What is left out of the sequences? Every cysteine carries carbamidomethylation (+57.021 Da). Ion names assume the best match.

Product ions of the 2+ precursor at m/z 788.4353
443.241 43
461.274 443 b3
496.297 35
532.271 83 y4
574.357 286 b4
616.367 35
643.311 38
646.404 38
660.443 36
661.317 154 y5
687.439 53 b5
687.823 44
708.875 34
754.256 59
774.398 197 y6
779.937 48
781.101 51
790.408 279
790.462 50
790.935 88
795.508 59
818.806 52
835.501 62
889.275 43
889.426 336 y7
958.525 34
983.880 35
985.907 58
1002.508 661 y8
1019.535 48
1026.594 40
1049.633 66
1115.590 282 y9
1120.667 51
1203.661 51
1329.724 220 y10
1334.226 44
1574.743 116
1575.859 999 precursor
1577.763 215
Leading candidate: VFK(hib)ILDLEDLER
ID confidence: 90%
Lower-ranked matches: none found
Modifications: hydroxyisobutyrylation on K3
Calculated monoisotopic mass: 1574.8556 Da
Matched intensity: 67%
Cleavages seen: 7 of 11
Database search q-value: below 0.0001
Organism: Mus musculus
Measured neutral mass: 1574.856 Da

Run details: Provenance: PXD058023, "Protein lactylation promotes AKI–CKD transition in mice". Sample: Mus musculus. The enzyme used for digestion was trypsin. Spectra from timsTOF Pro. Multiply charged fragments may be listed at their singly charged m/z, since the data were charge-deconvoluted.